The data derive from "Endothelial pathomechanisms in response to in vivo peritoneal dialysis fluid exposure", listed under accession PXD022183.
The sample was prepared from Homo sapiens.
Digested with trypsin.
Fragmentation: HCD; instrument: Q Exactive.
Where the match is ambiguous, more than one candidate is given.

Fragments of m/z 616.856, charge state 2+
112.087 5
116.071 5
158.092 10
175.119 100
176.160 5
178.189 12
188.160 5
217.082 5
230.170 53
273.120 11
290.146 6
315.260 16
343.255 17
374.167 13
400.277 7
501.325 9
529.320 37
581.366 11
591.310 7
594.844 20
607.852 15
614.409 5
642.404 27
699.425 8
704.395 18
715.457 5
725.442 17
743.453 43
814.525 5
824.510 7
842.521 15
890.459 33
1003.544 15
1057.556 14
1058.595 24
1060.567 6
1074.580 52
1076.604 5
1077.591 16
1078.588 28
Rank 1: (tmt)-LGELTVTDR (99%)
Modifications: a TMT 6/10/11-plex tag on the N-terminus | Molecular formula: C50[13C]4H94N13[15N]O18 | Backbone bonds with an ion: 8 of 8 | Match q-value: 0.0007 | Protein: Tenascin-X (TNXB, P22105) | Location: 1065-1073 | Organism: Homo sapiens | Measured neutral mass: 1231.697 Da | Order not fixed by the main ion series: none
Annotation:
112.087 5 immonium R-NH3
116.071 5 unknown
158.092 10 y1-NH3
175.119 100 y1
176.160 5 unknown
178.189 12 unknown
188.160 5 unknown
217.082 5 internal TD
230.170 53 tag ion
273.120 11 y2-NH3
290.146 6 y2
315.260 16 a1
343.255 17 b1
374.167 13 y3-NH3
400.277 7 b2
501.325 9 a3
529.320 37 b3
581.366 11 unknown
591.310 7 y5
594.844 20 unknown
607.852 15 p-H2O++
614.409 5 a4
642.404 27 b4
699.425 8 unknown
704.395 18 y6
715.457 5 a5
725.442 17 b5-H2O
743.453 43 b5
814.525 5 a6
824.510 7 b6-H2O
842.521 15 b6
890.459 33 y8
1003.544 15 unknown
1057.556 14 unknown
1058.595 24 b8
1060.567 6 unknown
1074.580 52 unknown
1076.604 5 unknown
1077.591 16 unknown
1078.588 28 unknown